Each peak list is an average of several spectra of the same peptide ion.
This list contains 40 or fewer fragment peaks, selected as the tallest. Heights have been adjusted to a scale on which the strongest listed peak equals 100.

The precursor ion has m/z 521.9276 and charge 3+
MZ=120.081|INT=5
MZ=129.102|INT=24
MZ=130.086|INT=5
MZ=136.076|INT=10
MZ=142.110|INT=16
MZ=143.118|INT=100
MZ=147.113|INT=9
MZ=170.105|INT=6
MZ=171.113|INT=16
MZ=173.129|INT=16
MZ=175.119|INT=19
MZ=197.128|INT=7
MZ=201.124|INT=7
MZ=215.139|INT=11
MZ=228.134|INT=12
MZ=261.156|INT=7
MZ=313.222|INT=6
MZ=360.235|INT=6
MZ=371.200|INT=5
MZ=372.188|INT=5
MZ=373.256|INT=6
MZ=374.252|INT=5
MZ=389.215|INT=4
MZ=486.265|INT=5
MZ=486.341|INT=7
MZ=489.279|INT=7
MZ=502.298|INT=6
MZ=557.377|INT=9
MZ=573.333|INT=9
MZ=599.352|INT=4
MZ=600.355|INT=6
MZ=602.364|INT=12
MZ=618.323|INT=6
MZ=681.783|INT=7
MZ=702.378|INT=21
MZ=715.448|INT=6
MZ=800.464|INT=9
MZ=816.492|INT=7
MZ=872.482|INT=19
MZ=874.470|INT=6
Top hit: LTDDDM(cam)TIIEGKR
Conf.: low
Other candidates: (cam)-LTDDDMTIIEGKR (very low); LTDDD(cam)MTIIEGKR (very low); LTDD(cam)DMTIIEGKR (very low)
Protein match: UPF0337 protein YjbJ (yjbJ, P68206) | Location: 24-36 | Organism: Escherichia coli
Ion assignments for the leading candidate: y1 = 175.119, y5 = 602.364, b2 = 215.139, y4 = 489.279, b2-18 = 197.128, y7 = 816.492, y6 = 715.448, y3 = 360.235

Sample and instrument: The material is from Escherichia coli. Precursors were fragmented using HCD.